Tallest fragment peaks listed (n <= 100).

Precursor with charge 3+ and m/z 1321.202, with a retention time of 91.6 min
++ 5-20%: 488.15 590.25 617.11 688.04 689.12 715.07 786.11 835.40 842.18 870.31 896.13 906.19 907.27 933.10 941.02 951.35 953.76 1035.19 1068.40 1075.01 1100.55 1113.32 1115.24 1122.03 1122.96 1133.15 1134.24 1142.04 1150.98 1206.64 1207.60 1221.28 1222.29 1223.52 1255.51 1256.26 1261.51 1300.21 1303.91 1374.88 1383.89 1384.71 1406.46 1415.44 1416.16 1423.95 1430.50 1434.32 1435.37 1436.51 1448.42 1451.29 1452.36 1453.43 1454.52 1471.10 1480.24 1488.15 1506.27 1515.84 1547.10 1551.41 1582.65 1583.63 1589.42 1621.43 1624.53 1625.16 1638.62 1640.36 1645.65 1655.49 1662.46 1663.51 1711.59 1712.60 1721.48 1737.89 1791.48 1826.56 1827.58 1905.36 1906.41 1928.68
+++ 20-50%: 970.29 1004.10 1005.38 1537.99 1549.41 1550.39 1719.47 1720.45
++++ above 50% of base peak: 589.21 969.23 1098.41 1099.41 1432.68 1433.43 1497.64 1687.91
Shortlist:
#1 (tmt)-EETPPSVEPEEEEDTEDAGLDDWEAM(ox)AS(ph)DEER: very strong
Modifications: a TMT 6/10/11-plex tag on the N-terminus, oxidation on M26 and phosphorylation on S28; Formula: C156[13C]4H239N37[15N]O75PS; Matched intensity: 54%; Bond coverage: 20 of 31; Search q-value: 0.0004; From protein: Eukaryotic translation initiation factor 5B (Eif5b, Q05D44); Measured neutral mass: 3960.584 Da
What each peak is:
| m/z | ion |
|---|---|
| 715.07 | y5 |
| 786.11 | y6 |
| 933.10 | y7 |
| 1004.10 | y8 |
| 1133.15 | y9 |
| 1434.32 | y11 |
| 1549.41 | y12 |
| 1662.46 | y13 |
| 1719.47 | y14 |
| 953.76 | y16²⁺ |
| 1068.40 | y18²⁺ |
| 1383.89 | y23²⁺ |
| 1432.68 | y24²⁺ |
| 1638.62 | y28²⁺ |
| 488.15 | b2 |
| 589.21 | b3 |
| 870.31 | b6 |
| 1098.41 | b8 |
| 1453.43 | b11 |
| 1582.65 | b12 |
| 1711.59 | b13 |
| 1826.56 | b14 |
| 1122.03 | b18²⁺ |
| 1415.44 | b23²⁺ |
| 1624.53 | b27²⁺ |
| 617.11 | y5-H3PO4 |
| 906.19 | y8-H3PO4 |
| 1035.19 | y9-H3PO4 |
| 1115.24 | y9-H2O |
| 1221.28 | y10-H3PO4 |
| 1621.43 | y14-H3PO4 |
| 1374.88 | y23-H2O²⁺ |
| 1448.42 | y25-H3PO4²⁺ |
| 1488.15 | y25-H2O²⁺ |
| 951.35 | b7-H2O |
| 969.23 | b7 or y17-H3PO4²⁺ |
| 590.25 | b3 iso1 |
| 907.27 | y8-H3PO4 iso1 |
| 1099.41 | b8 iso1 |
| 1134.24 | y9 iso1 |
| 1222.29 | y10-H3PO4 iso1 |
| 1454.52 | b11 iso1 |
| 1550.39 | y12 iso1 |
| 1583.63 | b12 iso1 |
| 1663.51 | y13 iso1 |
| 1712.60 | b13 iso1 |
| 1720.45 | y14 iso1 |
| 1827.58 | b14 iso1 |

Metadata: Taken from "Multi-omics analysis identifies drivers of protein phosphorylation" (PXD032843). The sample originates from Mus musculus. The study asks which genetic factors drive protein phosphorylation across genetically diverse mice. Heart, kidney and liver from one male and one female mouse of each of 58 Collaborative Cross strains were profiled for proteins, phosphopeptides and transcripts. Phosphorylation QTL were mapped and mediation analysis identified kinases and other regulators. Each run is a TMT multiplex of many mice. Conditions of this sample: strain: Collaborative Cross strains (mixed in multiplex); material: liver; treatment: fasted 6 hours; extract: Fe-NTA phosphopeptide enrichment; multiplexed samples: male and female mice of 58 Collaborative Cross strains plus pooled reference. Digestion was done with trypsin. The data were collected using CID fragmentation. Expect fragment mass errors of up to 0.5 m/z.